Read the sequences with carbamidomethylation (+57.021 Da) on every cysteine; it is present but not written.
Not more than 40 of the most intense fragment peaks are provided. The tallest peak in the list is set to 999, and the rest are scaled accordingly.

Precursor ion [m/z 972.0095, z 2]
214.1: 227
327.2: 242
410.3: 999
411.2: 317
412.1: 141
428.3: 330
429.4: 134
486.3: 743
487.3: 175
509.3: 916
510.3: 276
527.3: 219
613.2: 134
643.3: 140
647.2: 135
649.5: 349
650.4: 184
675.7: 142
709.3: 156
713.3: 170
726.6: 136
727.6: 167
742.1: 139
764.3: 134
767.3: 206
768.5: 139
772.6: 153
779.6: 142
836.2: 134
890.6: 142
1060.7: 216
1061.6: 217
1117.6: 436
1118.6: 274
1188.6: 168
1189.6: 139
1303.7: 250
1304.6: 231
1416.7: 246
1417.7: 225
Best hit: [Carbamyl]-GIITVLDAGPAQDYPLEK (85%)
PTMs: carbamylation on the N-terminus
Error: -0.2 ppm
Explained intensity: 74%
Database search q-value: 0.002
Precursor neutral mass: 1942.004 Da
Residues whose order the peaks leave open: G1-I2, P10-Q12, P15-K18
Ion assignments: b2 (214.1), b3 (327.2), b4-H2O (410.3), b4-H2O M+1 (411.2), b4 (428.3), b4 M+1 (429.4), y4 (486.3), y4 M+1 (487.3), b5-H2O (509.3), b5-H2O M+1 (510.3), b5 (527.3), y5 (649.5), y5 M+1 (650.4), y6 (764.3), y9 (1060.7), y10 (1117.6), y10 M+1 (1118.6), y11 (1188.6), y11 M+1 (1189.6), y12 (1303.7), y12 M+1 (1304.6), y13 (1416.7), y13 M+1 (1417.7)

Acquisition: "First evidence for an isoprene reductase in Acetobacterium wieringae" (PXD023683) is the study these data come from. Conditions of this sample: organism: enrichment culture (Acetobacterium wieringae and Comamonas sp.); material: cells; medium: H2/bicarbonate minimal medium; treatment: isoprene; time: 10 days. Proteins were cut into peptides with trypsin. Run on Orbitrap Fusion Lumos, fragmented with HCD. Fragment m/z values are accurate only to about 0.5.